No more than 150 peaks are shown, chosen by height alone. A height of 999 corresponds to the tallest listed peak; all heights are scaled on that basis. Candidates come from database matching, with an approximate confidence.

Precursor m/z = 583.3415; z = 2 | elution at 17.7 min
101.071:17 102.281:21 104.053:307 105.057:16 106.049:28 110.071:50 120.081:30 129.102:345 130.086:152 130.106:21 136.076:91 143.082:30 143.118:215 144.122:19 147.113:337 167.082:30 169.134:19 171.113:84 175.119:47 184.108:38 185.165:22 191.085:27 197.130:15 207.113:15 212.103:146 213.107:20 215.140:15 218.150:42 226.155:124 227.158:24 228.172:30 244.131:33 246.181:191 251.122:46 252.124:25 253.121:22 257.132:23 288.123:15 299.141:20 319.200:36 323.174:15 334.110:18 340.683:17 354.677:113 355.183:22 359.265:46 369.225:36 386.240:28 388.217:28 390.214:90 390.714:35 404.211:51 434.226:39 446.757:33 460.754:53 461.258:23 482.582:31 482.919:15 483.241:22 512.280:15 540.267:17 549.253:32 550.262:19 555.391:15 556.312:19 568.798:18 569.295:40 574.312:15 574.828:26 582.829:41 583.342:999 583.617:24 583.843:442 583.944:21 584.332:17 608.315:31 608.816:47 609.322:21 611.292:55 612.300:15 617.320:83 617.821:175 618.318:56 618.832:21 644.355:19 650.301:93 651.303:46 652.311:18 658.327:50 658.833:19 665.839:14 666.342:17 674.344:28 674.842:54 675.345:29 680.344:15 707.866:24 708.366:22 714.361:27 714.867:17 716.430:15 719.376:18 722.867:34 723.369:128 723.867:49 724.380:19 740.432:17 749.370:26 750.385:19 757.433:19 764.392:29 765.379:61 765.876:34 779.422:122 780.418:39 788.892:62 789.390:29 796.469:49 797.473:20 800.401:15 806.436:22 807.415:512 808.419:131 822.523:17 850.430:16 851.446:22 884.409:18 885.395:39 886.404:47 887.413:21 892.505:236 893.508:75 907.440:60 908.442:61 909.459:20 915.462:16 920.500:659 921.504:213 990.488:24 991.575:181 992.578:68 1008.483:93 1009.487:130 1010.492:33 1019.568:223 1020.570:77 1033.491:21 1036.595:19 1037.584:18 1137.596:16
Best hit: YYRGAPVLVK - very high, 99%
Modifications: none
Explained intensity: 55%
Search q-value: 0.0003
Organism: Akkermansia muciniphila
Precursor neutral mass: 1164.668 Da
Residues whose order the peaks leave open: Y1-A5
Fragment annotation: parent 2+ = 583.342 | b8 = 920.500 | b7 = 807.415 | parent 2+ isotope = 583.843 | y1-H2O = 129.102 | y1 = 147.113 | a8 = 892.505 | b9 = 1019.568 | b8 isotope = 921.504 | y2 = 246.181 | a9 = 991.575 | y1-NH3 = 130.086 | b7 isotope = 808.419 | a7 = 779.422 | b6 2+ = 354.677 | imm(Y) = 136.076 | b9 isotope = 1020.570 | a8 isotope = 893.508 | a9 isotope = 992.578 | b5 = 611.292 | b8 2+ = 460.754 | b7 2+ = 404.211 | y3 = 359.265 | y2-H2O = 228.172 | parent-NH3 2+ = 574.828 | b8 2+ isotope = 461.258 | y1-H2O isotope = 130.106 | a2 = 299.141 | y8-NH3 = 822.523 | y5 = 555.391 | b5 isotope = 612.300
Further peaks fit a co-eluting peptide: GLMPNPKTGTVTDDTAK (3+), giving b2 = 171.113 | y2 = 218.150 | y3 = 319.200 | y4 = 434.226 | y5 = 549.253 | y6 = 650.301 | y7 = 749.370 | y9 = 907.440 | y10 = 1008.483

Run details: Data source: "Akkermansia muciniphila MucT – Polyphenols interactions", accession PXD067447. Sampled organism(s): Akkermansia muciniphila ATCC BAA-835. The digest was prepared with trypsin. Mass spectrometer: Orbitrap Exploris 480. Fragmentation method: HCD.